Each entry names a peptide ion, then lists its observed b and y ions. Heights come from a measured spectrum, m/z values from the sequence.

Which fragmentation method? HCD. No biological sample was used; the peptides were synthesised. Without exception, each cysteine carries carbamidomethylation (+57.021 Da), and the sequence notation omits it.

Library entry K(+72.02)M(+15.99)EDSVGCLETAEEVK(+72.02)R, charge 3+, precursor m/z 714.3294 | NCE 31
(175.119,38) <y1>
(237.655,1) <y3^2>
(296.618,1) <b4^2>
(302.177,1) <y4^2>
(348.159,11) <b2>
(366.698,1) <y5^2>
(375.235,29) <y2>
(389.668,8) <b6^2>
(402.217,2) <y6^2>
(418.179,11) <b7^2>
(452.740,1) <y7^2>
(474.303,30) <y3>
(477.201,6) <b3>
(554.736,3) <b9^2>
(573.804,1) <y9^2>
(592.228,10) <b4>
(603.346,29) <y4>
(669.781,1) <b11^2>
(679.260,21) <b5>
(705.300,1) <b12^2>
(731.864,1) <y12^2>
(732.389,75) <y5>
(769.821,1) <b13^2>
(778.329,23) <b6>
(803.426,53) <y6>
(835.350,11) <b7>
(904.473,100) <y7>
(970.932,1) <y16^2>
(1033.516,43) <y8>
(1146.600,9) <y9>
(1363.652,1) <y11>

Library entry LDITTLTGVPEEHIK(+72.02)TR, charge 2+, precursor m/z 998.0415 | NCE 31
(175.119,18) <y1>
(229.118,13) <b2>
(276.167,6) <y2>
(342.202,9) <b3>
(443.250,8) <b4>
(476.283,9) <y3>
(541.285,15) <y8^2>
(544.298,14) <b5>
(590.820,1) <y9^2>
(619.330,1) <y10^2>
(657.382,4) <b6>
(726.426,13) <y5>
(758.429,12) <b7>
(815.451,2) <b8>
(827.444,3) <y14^2>
(855.468,11) <y6>
(883.986,2) <y15^2>
(914.519,1) <b9>
(984.511,2) <y7>
(1011.572,1) <b10>
(1081.564,100) <y8>
(1180.632,8) <y9>
(1237.654,36) <y10>
(1338.701,35) <y11>
(1406.716,1) <b13>
(1451.785,9) <y12>
(1552.833,8) <y13>
(1653.881,1) <y14>
(1766.965,1) <y15>

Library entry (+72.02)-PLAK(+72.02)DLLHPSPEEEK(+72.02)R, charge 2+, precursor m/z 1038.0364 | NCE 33
(170.081,9) <b1>
(175.119,9) <y1>
(283.165,19) <b2>
(354.202,23) <b3>
(375.235,11) <y2>
(504.278,4) <y3>
(522.254,1) <y8^2>
(554.318,24) <b4>
(590.783,6) <y9^2>
(633.320,5) <y4>
(669.345,28) <b5>
(703.867,1) <y11^2>
(761.381,1) <y12^2>
(762.363,1) <y5>
(782.429,13) <b6>
(859.416,9) <y6>
(861.439,1) <y13^2>
(895.513,3) <b7>
(896.957,2) <y14^2>
(946.448,7) <y7>
(1032.572,8) <b8>
(1043.500,100) <y8>
(1180.559,33) <y9>
(1216.657,1) <b10>
(1293.643,10) <y10>
(1406.727,3) <y11>
(1521.754,6) <y12>
(1700.838,2) <b14>
(1721.870,1) <y13>
(1792.908,1) <y14>

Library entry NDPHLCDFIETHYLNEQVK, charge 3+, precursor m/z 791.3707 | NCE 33
(147.113,59) <y1>
(230.077,17) <b2>
(246.181,28) <y2>
(327.130,13) <b3>
(369.155,9) <b6^2>
(374.240,12) <y3>
(464.189,22) <b4>
(500.203,5) <b8^2>
(503.282,10) <y4>
(515.769,33) <y8^2>
(566.293,25) <y9^2>
(577.273,16) <b5>
(617.325,31) <y5>
(630.815,8) <y10^2>
(671.790,3) <b11^2>
(687.357,11) <y11^2>
(730.409,55) <y6>
(737.304,4) <b6>
(760.891,21) <y12^2>
(818.404,9) <y13^2>
(821.851,7) <b13^2>
(852.331,15) <b7>
(878.393,7) <b14^2>
(893.473,100) <y7>
(898.420,36) <y14^2>
(935.415,13) <b15^2>
(954.962,53) <y15^2>
(999.399,29) <b8>
(999.936,14) <b16^2>
(1023.491,25) <y16^2>
(1030.532,38) <y8>
(1063.965,5) <b17^2>
(1072.017,10) <y17^2>
(1112.483,13) <b9>
(1113.500,21) <b18^2>
(1131.579,68) <y9>
(1241.526,14) <b10>
(1260.622,30) <y10>
(1342.573,8) <b11>
(1373.706,7) <y11>
(1635.801,5) <y13>
(1795.832,4) <y14>

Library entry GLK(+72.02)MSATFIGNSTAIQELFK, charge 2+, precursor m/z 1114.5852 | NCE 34
(147.113,11) <y1>
(171.113,10) <b2>
(294.181,34) <y2>
(371.229,100) <b3>
(407.265,13) <y3>
(536.308,11) <y4>
(640.321,12) <b12^2>
(664.366,19) <y5>
(848.488,8) <y7>
(949.535,9) <y8>
(1036.567,12) <y9>
(1207.632,32) <y11>
(1320.716,8) <y12>
(1467.784,15) <y13>
(1568.832,6) <y14>

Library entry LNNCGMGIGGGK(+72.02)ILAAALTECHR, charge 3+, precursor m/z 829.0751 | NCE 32
(175.119,51) <y1>
(228.134,76) <b2>
(312.178,100) <y2>
(342.177,64) <b3>
(472.209,4) <y3>
(502.208,5) <b4>
(559.229,12) <b5>
(690.270,13) <b6>
(727.893,14) <y12^2>
(747.291,19) <b7>
(764.884,3) <b15^2>
(784.914,46) <y14^2>
(813.425,54) <y15^2>
(869.967,6) <y16^2>
(898.478,12) <y17^2>
(917.397,23) <b9>
(942.987,4) <b19^2>
(974.418,14) <b10>
(992.509,12) <y19^2>
(1028.494,3) <y9>
(1087.524,16) <b21^2>
(1129.546,31) <y21^2>
(1141.578,2) <y10>
(1186.567,30) <y22^2>
(1511.800,5) <y13>
(1625.843,5) <y15>

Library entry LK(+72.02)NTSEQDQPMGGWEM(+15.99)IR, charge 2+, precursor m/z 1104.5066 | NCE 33
(175.119,39) <y1>
(288.203,11) <y2>
(314.207,66) <b2>
(428.250,38) <b3>
(435.238,12) <y3>
(529.298,9) <b4>
(564.281,12) <y4>
(750.360,6) <y5>
(807.382,13) <y6>
(864.403,24) <y7>
(995.444,7) <y8>
(1092.496,100) <y9>
(1220.555,7) <y10>
(1335.582,12) <y11>
(1401.631,12) <b12>

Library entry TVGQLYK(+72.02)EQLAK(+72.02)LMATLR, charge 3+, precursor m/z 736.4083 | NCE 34
(175.119,25) <y1>
(201.123,20) <b2>
(258.145,7) <b3>
(288.203,9) <y2>
(386.203,49) <b4>
(389.251,19) <y3>
(452.768,3) <y7^2>
(460.288,45) <y4>
(496.258,3) <b8^2>
(499.287,9) <b5>
(591.328,100) <y5>
(662.351,16) <b6>
(704.412,92) <y6>
(862.467,10) <b7>
(904.528,82) <y7>
(975.566,85) <y8>
(991.509,4) <b8>
(1088.650,30) <y9>
(1119.568,11) <b9>
(1216.708,11) <y10>
(1232.652,7) <b10>
(1303.689,17) <b11>
(1345.751,12) <y11>

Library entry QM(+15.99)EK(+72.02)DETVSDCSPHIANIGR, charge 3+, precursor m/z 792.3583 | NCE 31
(175.119,22) <y1>
(232.140,22) <y2>
(276.101,21) <b2>
(345.224,4) <y3>
(360.647,2) <b5^2>
(390.727,27) <y7^2>
(405.144,37) <b3>
(439.254,30) <y8^2>
(459.267,27) <y4>
(482.770,15) <y9^2>
(530.305,100) <y5>
(562.785,1) <y10^2>
(605.260,3) <b4>
(643.389,49) <y6>
(663.815,1) <y12^2>
(720.287,4) <b5>
(780.448,18) <y7>
(849.329,3) <b6>
(877.500,85) <y8>
(950.377,8) <b7>
(958.904,2) <b16^2>
(964.532,28) <y9>
(985.965,4) <y17^2>
(1049.446,1) <b8>
(1050.487,2) <y18^2>
(1124.563,1) <y10>
(1251.505,2) <b10>
(1425.690,5) <y13>

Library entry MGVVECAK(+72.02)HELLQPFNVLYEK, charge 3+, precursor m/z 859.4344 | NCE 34
(147.113,23) <y1>
(189.069,56) <b2>
(276.155,9) <y2>
(288.138,65) <b3>
(387.206,8) <b4>
(439.219,24) <y3>
(505.271,12) <y8^2>
(552.303,36) <y4>
(765.414,22) <y6>
(912.483,16) <y7>
(1009.535,100) <y8>
(1137.594,8) <y9>
(1250.678,7) <y10>
(1363.762,9) <y11>

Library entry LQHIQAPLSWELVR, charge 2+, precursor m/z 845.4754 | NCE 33
(175.119,20) <y1>
(242.150,11) <b2>
(274.187,4) <y2>
(379.209,93) <b3>
(387.271,6) <y3>
(492.293,16) <b4>
(620.352,9) <b5>
(691.389,12) <b6>
(702.393,3) <y5>
(724.904,30) <y12^2>
(789.425,8) <y6>
(999.562,85) <y8>
(1070.599,64) <y9>
(1198.658,100) <y10>
(1311.742,58) <y11>
(1448.801,15) <y12>

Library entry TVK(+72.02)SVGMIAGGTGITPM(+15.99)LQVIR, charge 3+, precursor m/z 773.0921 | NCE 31
(175.119,69) <y1>
(201.123,47) <b2>
(288.203,27) <y2>
(387.271,20) <y3>
(388.205,20) <b7^2>
(401.239,20) <b3>
(436.755,100) <y7^2>
(444.747,26) <b8^2>
(480.265,11) <b9^2>
(487.279,23) <y8^2>
(508.776,28) <b10^2>
(515.330,18) <y4>
(543.821,4) <y9^2>
(587.810,9) <b12^2>
(616.321,3) <b13^2>
(628.414,30) <y5>
(644.361,27) <b6>
(723.387,4) <b15^2>
(775.402,52) <b7>
(775.449,7) <y6>
(872.502,97) <y7>
(888.486,4) <b8>
(973.550,92) <y8>
(1073.566,12) <b11>
(1086.634,19) <y9>
(1143.655,30) <y10>
(1244.703,21) <y11>
(1358.746,24) <y13>